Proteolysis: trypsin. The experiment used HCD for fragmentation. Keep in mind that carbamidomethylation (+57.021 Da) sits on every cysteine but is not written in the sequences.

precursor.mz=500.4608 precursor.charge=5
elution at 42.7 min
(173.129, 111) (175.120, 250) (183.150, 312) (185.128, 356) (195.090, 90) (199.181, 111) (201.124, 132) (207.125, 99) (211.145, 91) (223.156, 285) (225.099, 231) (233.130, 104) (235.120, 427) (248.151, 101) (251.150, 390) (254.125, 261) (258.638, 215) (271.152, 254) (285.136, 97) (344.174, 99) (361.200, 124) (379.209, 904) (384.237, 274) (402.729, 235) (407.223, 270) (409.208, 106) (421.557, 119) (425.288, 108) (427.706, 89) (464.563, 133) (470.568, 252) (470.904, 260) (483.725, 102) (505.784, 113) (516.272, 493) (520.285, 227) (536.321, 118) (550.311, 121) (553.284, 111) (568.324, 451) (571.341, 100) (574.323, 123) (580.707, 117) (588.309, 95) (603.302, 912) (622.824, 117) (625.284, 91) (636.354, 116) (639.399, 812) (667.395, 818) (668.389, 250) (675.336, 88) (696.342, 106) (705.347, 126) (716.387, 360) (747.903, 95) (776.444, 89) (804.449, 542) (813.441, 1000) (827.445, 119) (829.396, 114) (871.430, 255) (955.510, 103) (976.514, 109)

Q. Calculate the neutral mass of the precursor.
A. Applying (m/z − 1.00728) × 5 yields 2497.268 Da.

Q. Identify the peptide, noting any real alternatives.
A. NRLPSVHPHHSM(+15.99)LYPLSHGFR (very high)

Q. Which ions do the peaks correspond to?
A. {"internal LS-CO": 173.129, "y1": 175.120, "internal LP-CO": 183.150, "internal HG": 195.090, "internal LS": 201.124, "internal HP-CO": 207.125, "internal LP": 211.145, "internal HS": 225.099, "internal HP": 235.120, "b2-NH3": 254.125, "y4++": 258.638, "b2": 271.152, "y3-H2O": 361.200, "y3": 379.209, "b3": 384.237, "b7++": 402.729, "y7++": 407.223, "b11+++": 421.557, "b12+++": 470.568, "b12+++ M+1": 470.904, "y4": 516.272, "b5-H2O": 550.311, "b5": 568.324, "b10++": 588.309, "y5": 603.302, "b11-H2O++": 622.824, "a6": 639.399, "b6": 667.395, "b12-H2O++": 696.342, "b12++": 705.347, "y6": 716.387, "b7": 804.449, "y7": 813.441, "y8": 976.514}

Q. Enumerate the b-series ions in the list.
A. b2, b3, b5, b6, b7, b10, b11 and b12.

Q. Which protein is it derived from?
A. UDP-N-acetylglucosamine--peptide N-acetylglucosaminyltransferase 110 kDa subunit (OGT, O15294), residues 500 to 520.